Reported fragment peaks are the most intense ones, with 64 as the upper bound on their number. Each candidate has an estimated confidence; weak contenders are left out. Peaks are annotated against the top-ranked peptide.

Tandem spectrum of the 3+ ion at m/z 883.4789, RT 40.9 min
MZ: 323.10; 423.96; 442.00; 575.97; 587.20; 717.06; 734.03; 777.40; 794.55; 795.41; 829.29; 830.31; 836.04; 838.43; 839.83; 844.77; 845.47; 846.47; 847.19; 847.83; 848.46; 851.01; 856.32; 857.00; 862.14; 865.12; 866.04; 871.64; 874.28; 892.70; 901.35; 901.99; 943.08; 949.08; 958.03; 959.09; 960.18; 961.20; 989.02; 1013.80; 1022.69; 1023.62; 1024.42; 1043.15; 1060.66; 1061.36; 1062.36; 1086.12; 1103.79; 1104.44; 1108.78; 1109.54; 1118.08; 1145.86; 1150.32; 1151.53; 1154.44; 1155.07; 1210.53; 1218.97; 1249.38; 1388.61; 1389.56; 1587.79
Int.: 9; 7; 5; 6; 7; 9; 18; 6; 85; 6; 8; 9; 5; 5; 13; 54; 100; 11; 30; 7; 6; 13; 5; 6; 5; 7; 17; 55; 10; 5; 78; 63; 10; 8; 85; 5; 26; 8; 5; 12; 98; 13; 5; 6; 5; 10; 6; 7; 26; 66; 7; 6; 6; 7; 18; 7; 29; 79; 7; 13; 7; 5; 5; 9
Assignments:
865.12  y8
1150.32  y11
1249.38  y12
1587.79  y15
794.55  y15++
844.77  y16++
901.35  y17++
958.03  y18++
1022.69  y19++
1104.44  y20++
1155.07  y21++
1218.97  y22++
442.00  b4
734.03  b6
847.19  b7
960.18  b8
1118.08  b20++
949.08  y18-H2O++
717.06  b6-NH3
829.29  b7-H2O
943.08  b8-NH3
1043.15  b9-H2O
1013.80  y19-NH3++ or y19-H2O++
1061.36  b9 or b19++
961.20  b8 13C
Top candidate: NPETYEIITPQLVGVEHNSLPLGK
Est. probability: 0.99
Molecular formula: C119H190N30O38
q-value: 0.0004
Observed mass: 2647.415 Da

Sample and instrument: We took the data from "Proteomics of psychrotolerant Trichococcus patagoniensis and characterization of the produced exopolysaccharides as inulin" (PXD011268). Derived from Trichococcus patagoniensis. The sample: strain: DSM 18806T; material: cells; treatment: growth at 0 °C; extract: French press lysate, in-gel tryptic digest; fraction: gel slice b. The protease used was trypsin. Mass spectrometer: LTQ Orbitrap. Fragmentation method: CID. Fragments were measured at unit resolution, so match them within 0.5 m/z.